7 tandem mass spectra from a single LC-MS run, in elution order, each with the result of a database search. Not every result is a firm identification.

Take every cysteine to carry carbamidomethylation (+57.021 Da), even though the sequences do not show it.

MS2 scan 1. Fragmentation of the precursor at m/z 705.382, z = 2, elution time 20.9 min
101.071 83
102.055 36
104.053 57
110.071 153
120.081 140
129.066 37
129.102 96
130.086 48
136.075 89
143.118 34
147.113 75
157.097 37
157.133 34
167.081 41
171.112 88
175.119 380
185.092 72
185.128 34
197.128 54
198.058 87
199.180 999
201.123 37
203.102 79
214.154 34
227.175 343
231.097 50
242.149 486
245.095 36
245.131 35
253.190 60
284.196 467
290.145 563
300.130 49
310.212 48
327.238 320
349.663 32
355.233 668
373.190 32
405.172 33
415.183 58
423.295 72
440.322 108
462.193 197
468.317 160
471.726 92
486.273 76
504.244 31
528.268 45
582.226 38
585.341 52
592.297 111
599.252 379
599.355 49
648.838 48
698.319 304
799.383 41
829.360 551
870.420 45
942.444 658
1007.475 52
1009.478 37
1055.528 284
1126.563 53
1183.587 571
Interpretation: no peptide assigned

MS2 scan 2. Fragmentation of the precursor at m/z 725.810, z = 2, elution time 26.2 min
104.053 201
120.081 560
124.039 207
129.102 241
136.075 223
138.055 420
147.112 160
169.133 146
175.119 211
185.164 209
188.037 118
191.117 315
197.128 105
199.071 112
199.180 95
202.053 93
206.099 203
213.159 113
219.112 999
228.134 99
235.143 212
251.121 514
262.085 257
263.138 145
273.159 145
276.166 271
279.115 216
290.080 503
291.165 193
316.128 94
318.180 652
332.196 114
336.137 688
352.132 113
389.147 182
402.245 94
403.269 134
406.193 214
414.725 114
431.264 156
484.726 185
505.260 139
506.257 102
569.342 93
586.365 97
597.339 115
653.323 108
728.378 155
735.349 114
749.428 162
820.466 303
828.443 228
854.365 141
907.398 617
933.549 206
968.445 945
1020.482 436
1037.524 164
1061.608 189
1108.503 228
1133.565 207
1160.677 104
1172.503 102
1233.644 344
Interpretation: MFGM[Oxidation]PW[Dioxidation]FTETR, probability 90%
Stretches of unproven order: M1-F2, P5-W6, T8-E9
Interpreted peaks: [(968.445, "y7"), (336.137, "b3"), (120.081, "F immonium"), (251.121, "a2"), (276.166, "y2"), (1108.503, "y9-CH4SO"), (279.115, "b2"), (175.119, "y1"), (104.053, "M immonium"), (484.726, "y7(2+)"), (854.365, "y6-NH3"), (352.132, "internal FGM[Oxidation]"), (653.323, "y5"), (506.257, "y4"), (1172.503, "y9")]

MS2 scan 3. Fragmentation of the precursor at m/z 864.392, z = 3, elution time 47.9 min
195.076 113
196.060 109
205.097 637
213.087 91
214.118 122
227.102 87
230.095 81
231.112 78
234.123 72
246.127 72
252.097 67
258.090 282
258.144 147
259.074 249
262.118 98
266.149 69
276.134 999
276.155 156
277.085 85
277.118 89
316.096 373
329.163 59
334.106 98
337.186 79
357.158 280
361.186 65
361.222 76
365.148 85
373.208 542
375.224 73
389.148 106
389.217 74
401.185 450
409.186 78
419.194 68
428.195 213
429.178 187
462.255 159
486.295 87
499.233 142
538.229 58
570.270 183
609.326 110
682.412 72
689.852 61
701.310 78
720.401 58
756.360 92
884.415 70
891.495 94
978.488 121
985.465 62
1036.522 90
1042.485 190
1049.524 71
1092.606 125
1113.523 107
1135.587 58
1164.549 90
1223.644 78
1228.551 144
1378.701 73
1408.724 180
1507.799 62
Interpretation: GFALPCVAAAMCLDAGTQM[Oxidation]FSVEK picked at isotope +1, probability 90%
Stretches of unproven order: G1-F2, P5-L13, E23-K24
Interpreted peaks: [(276.134, "b3"), (205.097, "b2"), (357.158, "internal PCV"), (428.195, "internal PCVA"), (1042.485, "y9"), (570.270, "internal PCVAAA"), (462.255, "y4"), (276.155, "y2"), (258.144, "y2-H2O"), (1228.551, "y11"), (499.233, "internal PCVAA"), (214.118, "internal AAA"), (978.488, "y9-CH4SO"), (609.326, "y5"), (1113.523, "y10"), (389.148, "internal CLD"), (756.360, "y6"), (1164.549, "y11-CH4SO"), (361.222, "a4"), (389.217, "b4"), (375.224, "y3"), (1049.524, "y10-CH4SO"), (884.415, "y7"), (985.465, "y8")]

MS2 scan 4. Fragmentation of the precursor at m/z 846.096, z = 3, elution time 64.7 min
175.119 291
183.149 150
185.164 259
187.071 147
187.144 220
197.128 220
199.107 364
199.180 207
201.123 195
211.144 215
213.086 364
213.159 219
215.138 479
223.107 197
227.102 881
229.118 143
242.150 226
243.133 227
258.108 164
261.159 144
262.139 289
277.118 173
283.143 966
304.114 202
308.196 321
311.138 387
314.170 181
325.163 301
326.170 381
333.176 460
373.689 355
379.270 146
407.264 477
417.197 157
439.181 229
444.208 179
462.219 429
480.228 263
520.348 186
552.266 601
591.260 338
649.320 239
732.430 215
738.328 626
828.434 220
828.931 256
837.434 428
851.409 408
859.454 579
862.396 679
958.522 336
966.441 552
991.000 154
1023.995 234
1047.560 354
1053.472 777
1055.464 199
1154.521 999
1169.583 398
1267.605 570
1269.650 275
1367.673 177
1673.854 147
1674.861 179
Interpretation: YFPEPDLPPLVLTSDLFEEADK picked at isotope +1, probability 99%
Stretches of unproven order: Y1-F2, P3-L7, P8-L10, D21-K22
Interpreted peaks: [(1154.521, "y10"), (283.143, "a2"), (227.102, "internal PE"), (1053.472, "y9"), (862.396, "b7"), (738.328, "y6"), (552.266, "internal PEPDL"), (1267.605, "y11"), (966.441, "y8"), (215.138, "internal LT"), (407.264, "internal PPLV"), (333.176, "y3"), (462.219, "y4"), (837.434, "y15(2+)"), (851.409, "y7"), (1169.583, "b10"), (311.138, "b2"), (326.170, "internal PDL"), (199.107, "internal PE-CO"), (213.086, "internal PD"), (591.260, "y5"), (308.196, "internal LPP"), (262.139, "y2"), (185.164, "internal LV-CO"), (828.931, "y15-H2O(2+)+i"), (649.320, "internal PEPDLP"), (439.181, "internal PEPD"), (197.128, "internal LT-H2O"), (828.434, "y15-H2O(2+)"), (187.144, "internal LT-CO"), (213.159, "internal LV"), (211.144, "internal LP"), (304.114, "internal TSD"), (201.123, "internal DL-CO"), (520.348, "internal PPLVL"), (444.208, "y4-H2O"), (1674.861, "y15+i"), (277.118, "internal FE"), (417.197, "internal LTSD"), (183.149, "internal LP-CO"), (187.071, "internal AD"), (1673.854, "y15"), (261.159, "internal LF"), (229.118, "internal DL")]

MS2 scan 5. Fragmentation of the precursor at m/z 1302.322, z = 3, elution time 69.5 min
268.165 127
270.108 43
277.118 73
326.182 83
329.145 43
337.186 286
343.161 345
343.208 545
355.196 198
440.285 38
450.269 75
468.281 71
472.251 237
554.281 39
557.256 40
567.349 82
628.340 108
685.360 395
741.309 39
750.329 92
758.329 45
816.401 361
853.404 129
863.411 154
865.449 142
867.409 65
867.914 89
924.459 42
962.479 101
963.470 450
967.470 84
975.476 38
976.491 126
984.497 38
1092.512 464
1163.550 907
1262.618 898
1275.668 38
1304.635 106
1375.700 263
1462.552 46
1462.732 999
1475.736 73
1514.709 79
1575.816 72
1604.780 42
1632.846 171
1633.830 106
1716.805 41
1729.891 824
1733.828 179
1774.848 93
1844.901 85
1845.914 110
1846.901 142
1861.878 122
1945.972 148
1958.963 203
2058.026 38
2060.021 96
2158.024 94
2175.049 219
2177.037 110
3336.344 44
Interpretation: NVEVDNSILTDKFEEIVNDPGISIVAEFMGGVEPAR picked at isotope +1, probability 99%
Stretches of unproven order: N1-V2, V4-D5, N6-S7, T10-F13, G31-V32, P34-R36
Interpreted peaks: [(1462.732, "y14"), (1163.550, "y11"), (1262.618, "y12"), (1729.891, "y17"), (343.208, "y3"), (1092.512, "y10"), (963.470, "y9"), (685.360, "y7"), (816.401, "y8"), (343.161, "b3"), (1375.700, "y13"), (472.251, "y4"), (2175.049, "b19"), (1958.963, "y19"), (355.196, "internal PGIS"), (1733.828, "b15"), (1632.846, "y16"), (1945.972, "b17"), (1846.901, "b16"), (865.449, "y17(2+)"), (853.404, "b8-H2O"), (268.165, "internal PGI"), (1845.914, "y34(2+)"), (628.340, "y6"), (2060.021, "b18"), (2158.024, "b19-NH3"), (867.914, "b15(2+)+i"), (967.470, "b9-NH3"), (326.182, "y3-NH3"), (567.349, "internal PGISIV"), (1475.736, "b13"), (277.118, "internal FE"), (1575.816, "y15"), (468.281, "internal PGISI"), (867.409, "b15(2+)"), (758.329, "b7"), (329.145, "internal VDN"), (270.108, "internal DPG"), (1604.780, "b14"), (1716.805, "b15-NH3"), (557.256, "b5"), (741.309, "b7-NH3"), (984.497, "b9"), (2058.026, "y20")]

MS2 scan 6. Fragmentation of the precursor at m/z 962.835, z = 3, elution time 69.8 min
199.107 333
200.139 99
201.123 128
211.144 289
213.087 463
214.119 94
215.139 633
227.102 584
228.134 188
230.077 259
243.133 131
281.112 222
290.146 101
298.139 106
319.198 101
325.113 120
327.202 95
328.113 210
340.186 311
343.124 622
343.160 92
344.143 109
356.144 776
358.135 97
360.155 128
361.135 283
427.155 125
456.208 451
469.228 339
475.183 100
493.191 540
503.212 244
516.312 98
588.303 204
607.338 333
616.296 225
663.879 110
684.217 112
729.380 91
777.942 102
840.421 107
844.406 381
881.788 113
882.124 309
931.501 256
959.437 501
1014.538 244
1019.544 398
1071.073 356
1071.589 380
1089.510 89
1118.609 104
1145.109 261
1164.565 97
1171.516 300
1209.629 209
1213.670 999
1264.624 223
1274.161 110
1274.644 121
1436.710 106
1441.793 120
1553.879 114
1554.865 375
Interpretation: ELPEEFVNDM[Oxidation]ILNLPGKDIMNVLAR, probability 40%
Interpreted peaks: [(1213.670, "y11"), (356.144, "internal PEE"), (215.139, "a2"), (844.406, "b7"), (469.228, "b4"), (607.338, "y11(2+)"), (340.186, "b3"), (882.124, "y23(3+)"), (1145.109, "y20(2+)"), (931.501, "y8"), (503.212, "internal PEEF"), (1264.624, "b22(2+)"), (1209.629, "y21(2+)"), (243.133, "b2"), (1553.879, "y14"), (663.879, "y12(2+)"), (327.202, "internal NVL")]

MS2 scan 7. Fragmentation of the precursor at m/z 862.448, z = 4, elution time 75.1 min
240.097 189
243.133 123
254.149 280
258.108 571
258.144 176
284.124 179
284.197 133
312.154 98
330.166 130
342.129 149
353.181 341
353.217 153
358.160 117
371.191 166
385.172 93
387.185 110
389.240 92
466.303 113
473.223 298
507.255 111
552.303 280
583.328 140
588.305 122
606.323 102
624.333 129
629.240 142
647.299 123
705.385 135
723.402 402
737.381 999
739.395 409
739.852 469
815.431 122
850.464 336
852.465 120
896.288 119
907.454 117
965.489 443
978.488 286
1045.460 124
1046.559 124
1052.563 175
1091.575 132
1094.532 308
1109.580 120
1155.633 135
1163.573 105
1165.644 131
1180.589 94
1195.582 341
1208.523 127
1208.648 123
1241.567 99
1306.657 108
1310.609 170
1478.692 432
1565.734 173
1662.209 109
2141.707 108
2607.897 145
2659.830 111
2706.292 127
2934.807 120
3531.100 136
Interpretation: EQLPGVVLSADVFGIILESPADTEDIGQYLEK picked at isotope +1, probability 99%
Stretches of unproven order: E1-Q2, P4-V6, L8-D11, F13-E18, P20-A21, G27-Q28, L30-K32
Interpreted peaks: [(737.381, "y6"), (258.108, "b2"), (739.852, "y13(2+)"), (965.489, "y8"), (1478.692, "y13"), (723.402, "b7"), (353.181, "b3-H2O"), (1195.582, "y10"), (850.464, "y7"), (1094.532, "y9"), (552.303, "y4"), (254.149, "internal PGV"), (240.097, "b2-H2O"), (284.124, "internal PAD"), (258.144, "y2-H2O"), (1565.734, "y14"), (1310.609, "y11"), (371.191, "b3"), (353.217, "internal PGVV"), (629.240, "internal PADTED"), (705.385, "b7-H2O"), (284.197, "internal GII"), (1091.575, "b11-H2O"), (330.166, "internal LES"), (624.333, "b6"), (647.299, "y11-NH3(2+)"), (243.133, "internal LE"), (1208.648, "b12"), (1109.580, "b11"), (358.160, "internal EDI"), (466.303, "internal PGVVL"), (507.255, "b5-H2O"), (387.185, "internal LSAD"), (606.323, "b6-H2O"), (312.154, "internal LES-H2O"), (385.172, "internal ESPA"), (389.240, "y3")]

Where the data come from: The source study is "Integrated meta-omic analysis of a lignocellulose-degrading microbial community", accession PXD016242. Experimental condition: organism: SEM1b microbial consortium (Ruminiclostridium thermocellum, Coprothermobacter proteolyticus, Methanothermobacter thermautotrophicus and others); material: cells from culture; medium: spruce cellulose medium; time: 18 h. Enzymatic digestion was performed using trypsin. The instrument was Q Exactive, and the fragmentation method was HCD.